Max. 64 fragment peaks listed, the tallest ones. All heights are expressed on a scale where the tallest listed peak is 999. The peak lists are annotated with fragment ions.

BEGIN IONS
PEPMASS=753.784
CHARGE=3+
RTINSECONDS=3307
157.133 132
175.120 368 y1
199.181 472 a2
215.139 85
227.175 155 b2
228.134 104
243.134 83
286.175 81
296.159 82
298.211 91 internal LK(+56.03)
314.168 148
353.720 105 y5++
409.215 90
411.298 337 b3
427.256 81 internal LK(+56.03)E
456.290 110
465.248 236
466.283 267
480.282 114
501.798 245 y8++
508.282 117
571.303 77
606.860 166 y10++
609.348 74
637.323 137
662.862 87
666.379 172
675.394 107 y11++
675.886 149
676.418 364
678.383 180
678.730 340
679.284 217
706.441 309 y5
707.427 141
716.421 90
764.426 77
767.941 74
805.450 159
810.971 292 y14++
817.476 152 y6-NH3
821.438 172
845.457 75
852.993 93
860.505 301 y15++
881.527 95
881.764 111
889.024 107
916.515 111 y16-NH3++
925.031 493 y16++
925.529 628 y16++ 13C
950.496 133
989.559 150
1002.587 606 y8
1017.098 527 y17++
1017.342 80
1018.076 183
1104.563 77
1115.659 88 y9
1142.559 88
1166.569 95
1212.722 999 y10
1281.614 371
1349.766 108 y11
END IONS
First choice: LLK(+56.03)EVSALHPLPAQPHLK(+56.03)R
P(correct): 90%
Modifications: propionylation on K3 and propionylation on K18
Molecular formula: C105H175N29O26
Monoisotopic mass: 2258.3263 Da
Matched intensity: 54%
Bond coverage: 10 of 18
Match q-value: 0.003
Residues the ladder does not order: S6-L8, P12-Q14, P15-K18

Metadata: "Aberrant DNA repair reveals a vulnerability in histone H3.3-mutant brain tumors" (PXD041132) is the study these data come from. Organism of origin: Homo sapiens. Sample details: strain: U2OS; material: cells (histone gel bands from total extract). Digestion: trypsin. Instrument and fragmentation method: Q Exactive HF, HCD.